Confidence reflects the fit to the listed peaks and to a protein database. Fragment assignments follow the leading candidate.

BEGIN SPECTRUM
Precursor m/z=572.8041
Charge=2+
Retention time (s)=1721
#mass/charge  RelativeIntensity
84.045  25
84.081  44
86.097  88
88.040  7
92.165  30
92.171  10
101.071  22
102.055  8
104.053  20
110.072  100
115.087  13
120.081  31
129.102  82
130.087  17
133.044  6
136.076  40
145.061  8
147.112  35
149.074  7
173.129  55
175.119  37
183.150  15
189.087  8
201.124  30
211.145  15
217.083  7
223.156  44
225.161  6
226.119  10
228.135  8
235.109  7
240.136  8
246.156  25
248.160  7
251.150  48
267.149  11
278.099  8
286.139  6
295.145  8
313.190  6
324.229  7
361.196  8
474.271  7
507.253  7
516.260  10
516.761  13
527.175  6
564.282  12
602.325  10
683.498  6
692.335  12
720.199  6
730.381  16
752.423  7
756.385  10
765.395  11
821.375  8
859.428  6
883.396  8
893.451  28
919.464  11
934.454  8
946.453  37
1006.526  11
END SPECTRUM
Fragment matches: 175.119 y(1) +R, 507.253 y(5), 564.282 y(6) +G, 692.335 y(7) +Q, 821.375 y(8) +E, 934.454 y(9) +L, 516.260 y(10)++ +P, 211.145 b(2) +LP, 324.229 b(3) +L, 183.150 a(2), 84.045 imm. E-H2O, 86.097 imm. L/I, 101.071 imm. Q, 102.055 imm. E
Best match: LPLEQGTGSSR 0.99
Modified residues: none; Calculated mass: 1143.5884 Da; Error: +4.6 ppm; Share of listed intensity explained: 22%; Cleavages seen: 7 of 10; Source protein: Cadherin EGF LAG seven-pass G-type receptor 2 (Celsr2, Q9R0M0); Protein positions: 2852-2862; Protein's organism: Mus musculus; Precursor neutral mass: 1143.594 Da

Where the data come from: The sample was obtained from Mus musculus. Recorded for this sample: material: brain tryptic digest; dose: 100 ng peptide injected. The sample was digested using trypsin. For these measurements the instrument was Q Exactive and fragmentation was done by HCD.